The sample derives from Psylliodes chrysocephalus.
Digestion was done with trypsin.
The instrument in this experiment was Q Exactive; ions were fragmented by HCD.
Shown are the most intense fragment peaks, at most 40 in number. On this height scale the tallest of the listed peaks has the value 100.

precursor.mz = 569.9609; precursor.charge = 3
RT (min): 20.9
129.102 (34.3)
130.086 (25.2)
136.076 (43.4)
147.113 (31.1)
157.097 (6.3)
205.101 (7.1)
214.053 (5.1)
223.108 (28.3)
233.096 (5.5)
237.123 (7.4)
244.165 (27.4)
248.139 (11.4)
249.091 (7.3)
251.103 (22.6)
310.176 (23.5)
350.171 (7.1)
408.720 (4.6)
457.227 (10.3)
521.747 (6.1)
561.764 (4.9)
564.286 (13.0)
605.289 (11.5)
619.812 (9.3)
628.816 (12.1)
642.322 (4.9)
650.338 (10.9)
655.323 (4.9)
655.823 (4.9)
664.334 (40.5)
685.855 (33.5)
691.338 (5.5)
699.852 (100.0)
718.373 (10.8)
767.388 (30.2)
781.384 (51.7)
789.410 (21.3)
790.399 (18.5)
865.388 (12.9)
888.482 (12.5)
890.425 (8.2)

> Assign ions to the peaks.
147.113 -> y1, 310.176 -> y2, 655.323 -> y11 2+, 642.322 -> b5, 457.227 -> b7 2+, 521.747 -> b8 2+, 628.816 -> b10 2+, 664.334 -> b11 2+, 699.852 -> b12 2+, 781.384 -> b13 2+, 129.102 -> y1-H2O, 130.086 -> y1-NH3, 767.388 -> y13-H2O 2+, 248.139 -> b4-H2O 2+, 619.812 -> b10-H2O 2+, 655.823 -> b11-NH3 2+, 691.338 -> b12-NH3 2+, 564.286 -> precursor-NH3 3+, 136.076 -> immonium Y

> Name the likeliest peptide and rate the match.
RLENERDELTAAYK
Est. probability: 99%
Next best: none found

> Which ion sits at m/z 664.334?
The signal at m/z 664.334 is annotated b11 2+: the first 11 residues (RLENERDELTA), charge 2+.

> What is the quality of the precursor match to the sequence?
+1.2 ppm, based on a calculated m/z of 569.9602.

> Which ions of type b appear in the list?
b5, b7, b8, b10, b11, b12 and b13.